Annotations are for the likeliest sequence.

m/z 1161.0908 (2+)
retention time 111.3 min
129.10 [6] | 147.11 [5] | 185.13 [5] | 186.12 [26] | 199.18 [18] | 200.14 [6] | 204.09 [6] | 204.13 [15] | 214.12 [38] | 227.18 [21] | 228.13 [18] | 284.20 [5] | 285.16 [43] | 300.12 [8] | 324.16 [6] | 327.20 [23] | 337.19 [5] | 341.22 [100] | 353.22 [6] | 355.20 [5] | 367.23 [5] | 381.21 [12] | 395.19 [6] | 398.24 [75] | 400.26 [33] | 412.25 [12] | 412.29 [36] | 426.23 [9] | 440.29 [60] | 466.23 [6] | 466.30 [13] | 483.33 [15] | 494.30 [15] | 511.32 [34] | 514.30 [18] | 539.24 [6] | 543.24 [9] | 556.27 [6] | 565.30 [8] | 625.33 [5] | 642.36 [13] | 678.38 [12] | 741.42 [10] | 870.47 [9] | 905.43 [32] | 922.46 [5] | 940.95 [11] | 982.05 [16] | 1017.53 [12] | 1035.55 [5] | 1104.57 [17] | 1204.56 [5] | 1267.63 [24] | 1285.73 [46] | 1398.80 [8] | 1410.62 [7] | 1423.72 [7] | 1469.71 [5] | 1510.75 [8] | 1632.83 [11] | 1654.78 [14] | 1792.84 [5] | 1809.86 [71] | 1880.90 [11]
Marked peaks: 129.10 y1-H2O; 147.11 y1; 186.12 y2-H2O; 199.18 a2; 200.14 IN-CO internal; 204.13 y2; 214.12 NV internal; 227.18 b2; 228.13 IN internal; 285.16 NVA internal; 300.12 PSD internal; 327.20 INV internal; 341.22 b3; 355.20 VAPS internal; 398.24 INVA internal; 400.26 y4; 412.29 a4; 440.29 b4; 483.33 a5; 494.30 b5-NH3; 511.32 b5; 514.30 y5; 543.24 PSDSGV internal; 625.33 y6-NH3; 642.36 y6; 678.38 b7-NH3; 741.42 y7; 870.47 y8; 905.43 y17^2; 940.95 y18^2; 1017.53 y9; 1035.55 b11-H2O; 1104.57 y10; 1267.63 y11; 1423.72 y13; 1510.75 y14; 1792.84 y17-NH3; 1809.86 y17; 1880.90 y18
Peptide matches: {"IINVAPSDSGVYSFEVQNPVGK via the M+1 peak": "highly likely"}
Intensity explained: 79%
Protein's organism: Homo sapiens
Precursor neutral mass: 2320.167 Da (M+1 peak)
Order taken from the database: P6-D8, G10-V11, P19-V20

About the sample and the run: The sample material stems from Homo sapiens. Experimental condition: method: strong cation exchange fractionation; extract: strong cation exchange peptide fraction; fraction: SCX fraction 3. Protein digestion was performed with trypsin. Acquired with HCD fragmentation.